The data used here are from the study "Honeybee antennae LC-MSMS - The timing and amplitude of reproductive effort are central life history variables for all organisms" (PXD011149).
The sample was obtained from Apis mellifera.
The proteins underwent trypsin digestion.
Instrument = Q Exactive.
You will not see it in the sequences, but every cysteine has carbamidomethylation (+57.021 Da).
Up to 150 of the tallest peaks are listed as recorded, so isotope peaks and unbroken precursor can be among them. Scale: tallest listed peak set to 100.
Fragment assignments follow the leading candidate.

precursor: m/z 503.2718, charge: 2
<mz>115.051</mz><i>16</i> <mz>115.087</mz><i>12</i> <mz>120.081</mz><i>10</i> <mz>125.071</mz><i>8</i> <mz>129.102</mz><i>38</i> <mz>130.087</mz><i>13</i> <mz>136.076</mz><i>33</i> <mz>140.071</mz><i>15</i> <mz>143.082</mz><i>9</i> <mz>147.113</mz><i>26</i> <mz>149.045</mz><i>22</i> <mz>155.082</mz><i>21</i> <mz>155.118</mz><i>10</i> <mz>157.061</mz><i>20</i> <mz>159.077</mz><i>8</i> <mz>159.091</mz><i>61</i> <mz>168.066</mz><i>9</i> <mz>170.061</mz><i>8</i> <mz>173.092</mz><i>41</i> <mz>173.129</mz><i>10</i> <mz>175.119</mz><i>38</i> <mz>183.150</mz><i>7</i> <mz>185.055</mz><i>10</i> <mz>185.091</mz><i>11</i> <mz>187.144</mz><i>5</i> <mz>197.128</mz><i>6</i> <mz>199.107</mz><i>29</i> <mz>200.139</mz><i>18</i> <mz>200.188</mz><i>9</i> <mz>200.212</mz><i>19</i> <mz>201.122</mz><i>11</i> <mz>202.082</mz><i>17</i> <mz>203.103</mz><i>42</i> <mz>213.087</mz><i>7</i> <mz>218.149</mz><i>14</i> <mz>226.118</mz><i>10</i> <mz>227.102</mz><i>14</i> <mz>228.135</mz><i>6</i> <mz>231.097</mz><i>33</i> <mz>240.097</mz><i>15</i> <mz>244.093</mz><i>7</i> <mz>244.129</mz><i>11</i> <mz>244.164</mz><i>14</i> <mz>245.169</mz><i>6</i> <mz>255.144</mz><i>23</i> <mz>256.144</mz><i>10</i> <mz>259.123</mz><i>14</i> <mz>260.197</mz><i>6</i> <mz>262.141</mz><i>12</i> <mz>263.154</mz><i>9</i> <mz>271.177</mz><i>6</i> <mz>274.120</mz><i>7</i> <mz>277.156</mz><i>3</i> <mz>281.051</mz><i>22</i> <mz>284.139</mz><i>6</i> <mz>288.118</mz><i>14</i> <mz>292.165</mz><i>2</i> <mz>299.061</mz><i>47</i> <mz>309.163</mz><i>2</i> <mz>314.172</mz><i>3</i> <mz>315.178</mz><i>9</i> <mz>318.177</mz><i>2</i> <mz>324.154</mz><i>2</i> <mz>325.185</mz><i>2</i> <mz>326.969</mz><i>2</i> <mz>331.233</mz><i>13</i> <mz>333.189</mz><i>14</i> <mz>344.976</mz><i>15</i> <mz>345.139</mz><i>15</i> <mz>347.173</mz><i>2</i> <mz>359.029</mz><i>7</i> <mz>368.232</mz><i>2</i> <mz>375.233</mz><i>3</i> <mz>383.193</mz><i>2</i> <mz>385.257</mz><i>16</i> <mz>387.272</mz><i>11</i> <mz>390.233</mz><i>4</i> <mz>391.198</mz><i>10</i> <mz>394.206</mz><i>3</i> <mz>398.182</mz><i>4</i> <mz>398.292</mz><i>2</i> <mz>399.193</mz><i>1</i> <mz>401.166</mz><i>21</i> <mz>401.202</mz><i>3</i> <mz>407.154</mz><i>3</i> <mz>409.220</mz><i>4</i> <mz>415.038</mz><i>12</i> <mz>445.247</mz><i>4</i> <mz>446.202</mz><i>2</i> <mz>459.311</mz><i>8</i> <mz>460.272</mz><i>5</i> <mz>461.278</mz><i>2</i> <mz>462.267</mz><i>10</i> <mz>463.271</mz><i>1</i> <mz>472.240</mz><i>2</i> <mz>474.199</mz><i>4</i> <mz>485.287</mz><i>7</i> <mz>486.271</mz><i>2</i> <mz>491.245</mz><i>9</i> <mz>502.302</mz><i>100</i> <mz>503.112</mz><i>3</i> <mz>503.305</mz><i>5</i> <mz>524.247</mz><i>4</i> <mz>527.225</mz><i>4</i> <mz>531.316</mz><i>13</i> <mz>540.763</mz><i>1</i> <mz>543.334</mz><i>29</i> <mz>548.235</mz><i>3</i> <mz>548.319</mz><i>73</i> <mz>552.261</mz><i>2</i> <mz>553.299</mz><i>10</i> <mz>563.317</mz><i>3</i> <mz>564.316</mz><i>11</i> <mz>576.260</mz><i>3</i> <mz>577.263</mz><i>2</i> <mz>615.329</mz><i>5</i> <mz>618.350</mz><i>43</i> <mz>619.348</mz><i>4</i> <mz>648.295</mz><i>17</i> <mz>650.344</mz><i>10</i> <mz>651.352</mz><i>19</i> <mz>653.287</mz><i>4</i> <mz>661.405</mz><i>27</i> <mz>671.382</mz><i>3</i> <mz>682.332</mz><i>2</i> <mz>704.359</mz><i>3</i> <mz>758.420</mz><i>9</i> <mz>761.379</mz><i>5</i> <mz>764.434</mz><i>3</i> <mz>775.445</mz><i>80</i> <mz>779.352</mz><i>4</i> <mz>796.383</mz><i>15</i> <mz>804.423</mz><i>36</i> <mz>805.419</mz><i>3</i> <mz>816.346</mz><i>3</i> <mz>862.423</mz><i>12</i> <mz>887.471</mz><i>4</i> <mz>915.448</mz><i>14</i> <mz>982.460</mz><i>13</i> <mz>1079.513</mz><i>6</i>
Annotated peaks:
| m/z | ion |
|---|---|
| 175.119 | y1 |
| 385.257 | y3 |
| 548.319 | y4 |
| 661.405 | y5 |
| 775.445 | y6 |
| 231.097 | b2 |
| 345.139 | b3 |
| 255.144 | y2-NH3 |
| 368.232 | y3-NH3 |
| 758.420 | y6-NH3 |
| 213.087 | b2-H2O |
| 203.103 | a2 |
| 391.198 | internal-NIY |
| 136.076 | Y immonium |
Candidates:
  TENIYIPR | 99%
Elemental formula: C45H72N12O14 | Calculated monoisotopic mass: 1004.5291 Da | Precursor mass error: -0.0 ppm | Intensity explained: 23% | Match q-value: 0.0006 | Protein: Cob(I)yrinic acid a,c-diamide adenosyltransferase, mitochondrial (552180, A0A7M7TG02) | Position in protein: 210-217
Probable second peptide in the scan: SNPEPWNEYKDK [z=3] - y1 147.113, b2 202.082, y2 262.141, y3 390.233, y4 553.299, y6 796.383, y7 982.460, y8 1079.513